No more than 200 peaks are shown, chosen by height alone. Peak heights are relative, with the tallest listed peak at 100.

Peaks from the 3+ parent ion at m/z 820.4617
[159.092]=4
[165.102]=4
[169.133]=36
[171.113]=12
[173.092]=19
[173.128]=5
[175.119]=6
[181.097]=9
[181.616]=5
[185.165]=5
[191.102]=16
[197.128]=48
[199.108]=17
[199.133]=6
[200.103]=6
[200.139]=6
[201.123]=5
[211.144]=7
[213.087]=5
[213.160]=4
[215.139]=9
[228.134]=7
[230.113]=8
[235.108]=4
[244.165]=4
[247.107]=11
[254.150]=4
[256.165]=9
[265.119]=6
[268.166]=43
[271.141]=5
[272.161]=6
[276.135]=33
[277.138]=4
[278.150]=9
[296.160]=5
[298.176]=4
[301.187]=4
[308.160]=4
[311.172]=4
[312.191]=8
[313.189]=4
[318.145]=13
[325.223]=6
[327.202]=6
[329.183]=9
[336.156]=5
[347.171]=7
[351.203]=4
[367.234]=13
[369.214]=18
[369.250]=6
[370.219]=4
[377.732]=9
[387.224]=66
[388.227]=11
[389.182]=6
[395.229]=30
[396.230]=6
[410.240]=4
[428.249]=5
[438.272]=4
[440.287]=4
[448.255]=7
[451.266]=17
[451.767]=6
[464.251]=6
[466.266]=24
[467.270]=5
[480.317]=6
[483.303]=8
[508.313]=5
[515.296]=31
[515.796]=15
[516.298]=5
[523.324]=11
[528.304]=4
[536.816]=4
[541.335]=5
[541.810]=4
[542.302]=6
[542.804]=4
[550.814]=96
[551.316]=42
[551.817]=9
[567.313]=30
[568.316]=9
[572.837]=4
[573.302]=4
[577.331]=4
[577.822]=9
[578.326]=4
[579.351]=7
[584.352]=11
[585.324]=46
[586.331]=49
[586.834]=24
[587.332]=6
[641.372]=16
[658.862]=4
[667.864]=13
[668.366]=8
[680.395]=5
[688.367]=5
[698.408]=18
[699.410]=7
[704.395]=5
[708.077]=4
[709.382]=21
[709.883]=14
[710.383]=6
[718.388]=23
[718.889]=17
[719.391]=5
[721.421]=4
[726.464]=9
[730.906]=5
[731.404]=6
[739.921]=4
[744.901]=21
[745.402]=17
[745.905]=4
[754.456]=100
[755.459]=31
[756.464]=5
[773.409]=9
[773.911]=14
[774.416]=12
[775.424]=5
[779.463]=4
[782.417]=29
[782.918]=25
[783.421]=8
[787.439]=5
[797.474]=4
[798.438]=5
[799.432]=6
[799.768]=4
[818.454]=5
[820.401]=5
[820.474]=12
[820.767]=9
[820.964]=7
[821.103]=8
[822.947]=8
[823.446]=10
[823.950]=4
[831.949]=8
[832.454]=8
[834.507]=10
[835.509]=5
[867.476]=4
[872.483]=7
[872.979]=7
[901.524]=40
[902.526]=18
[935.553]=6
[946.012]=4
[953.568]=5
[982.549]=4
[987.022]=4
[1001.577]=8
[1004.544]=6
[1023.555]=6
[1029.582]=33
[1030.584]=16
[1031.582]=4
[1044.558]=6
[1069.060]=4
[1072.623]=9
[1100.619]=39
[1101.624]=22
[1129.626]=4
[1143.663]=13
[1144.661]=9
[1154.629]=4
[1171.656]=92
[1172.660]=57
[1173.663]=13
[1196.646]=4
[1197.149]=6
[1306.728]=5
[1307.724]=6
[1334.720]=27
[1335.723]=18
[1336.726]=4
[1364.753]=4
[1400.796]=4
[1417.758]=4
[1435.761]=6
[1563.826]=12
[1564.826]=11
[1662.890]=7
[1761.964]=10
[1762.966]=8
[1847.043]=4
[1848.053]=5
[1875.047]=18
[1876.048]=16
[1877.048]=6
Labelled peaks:
191.102: y2
387.224: y4
585.324: y6
698.408: y7
797.474: y8
953.568: y10
483.303: b4
584.352: b5
641.372: b6
754.456: b7
377.732: b7^2+
901.524: b8
451.266: b8^2+
1029.582: b9
515.296: b9^2+
1100.619: b10
550.814: b10^2+
1171.656: b11
586.331: b11^2+
1334.720: b12
667.864: b12^2+
1435.761: b13
718.388: b13^2+
1563.826: b15
782.417: b15^2+
1662.890: b16
831.949: b16^2+
1761.964: b17
1875.047: b18
173.092: y2-H2O
272.161: y3-H2O
369.214: y4-H2O
567.313: y6-H2O
680.395: y7-H2O
779.463: y8-H2O
935.553: y10-H2O
541.810: b10-H2O^2+
542.302: b10-NH3^2+
1154.629: b11-NH3
577.331: b11-H2O^2+
577.822: b11-NH3^2+
658.862: b12-H2O^2+
1417.758: b13-H2O
709.382: b13-H2O^2+
744.901: b14-H2O^2+
773.409: b15-H2O^2+
822.947: b16-H2O^2+
872.483: b17-H2O^2+
726.464: a7
1072.623: a10
1143.663: a11
1306.728: a12
1847.043: a18
169.133: int PV-CO
171.113: int GI
181.097: int PT-H2O
185.165: int VL-CO
197.128: int PV
199.108: int PT
200.103: int QA
200.139: int NL-CO
211.144: int LP
213.160: int VL
215.139: int LT
228.134: int NL
230.113: int TAG
235.108: int AY
247.107: int YT-H2O
256.165: int GVV
265.119: int YT
268.166: int PVA
271.141: int QAA
276.135: int FQ
278.150: int PTP-H2O
296.160: int PTP
298.176: int TPV
311.172: int NLT-H2O
312.191: int LPT
318.145: int AYT-H2O
327.202: int VNL
329.183: int NLT
336.156: int AYT
347.171: int FQA
369.250: int GVVL
395.229: int PTPV
428.249: int VNLT
466.266: int PTPVA
277.138: int FQ isotope
370.219: y4-H2O isotope
388.227: y4 isotope
396.230: int PTPV isotope
451.767: b8^2+ isotope
467.270: int PTPVA isotope
515.796: b9^2+ isotope
516.298: b9^2+ 2nd isotope
542.804: b10-NH3^2+ isotope
551.316: b10^2+ isotope
551.817: b10^2+ 2nd isotope
568.316: y6-H2O isotope
578.326: b11-NH3^2+ isotope
586.834: b11^2+ isotope
587.332: b11^2+ 2nd isotope
668.366: b12^2+ isotope
699.410: y7 isotope
709.883: b13-H2O^2+ isotope
710.383: b13-H2O^2+ 2nd isotope
718.889: b13^2+ isotope
719.391: b13^2+ 2nd isotope
745.402: b14-H2O^2+ isotope
745.905: b14-H2O^2+ 2nd isotope
755.459: b7 isotope
756.464: b7 2nd isotope
773.911: b15-H2O^2+ isotope
774.416: b15-H2O^2+ 2nd isotope
782.918: b15^2+ isotope
783.421: b15^2+ 2nd isotope
823.446: b16-H2O^2+ isotope
823.950: b16-H2O^2+ 2nd isotope
832.454: b16^2+ isotope
872.979: b17-H2O^2+ isotope
902.526: b8 isotope
1030.584: b9 isotope
1031.582: b9 2nd isotope
1101.624: b10 isotope
1144.661: a11 isotope
1172.660: b11 isotope
1173.663: b11 2nd isotope
1307.724: a12 isotope
1335.723: b12 isotope
1336.726: b12 2nd isotope
1564.826: b15 isotope
1762.966: b17 isotope
1848.053: a18 isotope
1876.048: b18 isotope
1877.048: b18 2nd isotope
Assignment: RVNLTGIFQAAYTAGVVLPTPVAT (prob. 99%)
Modifications: none; Chemical formula: C113H183N29O32; Theoretical neutral mass: 2458.3584 Da; Protein match: Glycylpeptide N-tetradecanoyltransferase (Nmt, O61613); Protein's organism: Drosophila melanogaster; Neutral mass: 2458.363 Da; Residues the ladder does not order: R1-L4, P19-T20, P21-V22, A23-T24

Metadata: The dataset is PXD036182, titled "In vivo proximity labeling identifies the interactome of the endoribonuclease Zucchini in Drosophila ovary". The sample material stems from Drosophila melanogaster. Conditions of this sample: material: ovary; genotype: transgenic Zucchini-TurboID; treatment: bait: Zucchini-TurboID; extract: streptavidin-enriched biotinylated peptides. The proteins had been digested by trypsin. Instrument used: Orbitrap Eclipse. Fragmentation used: HCD.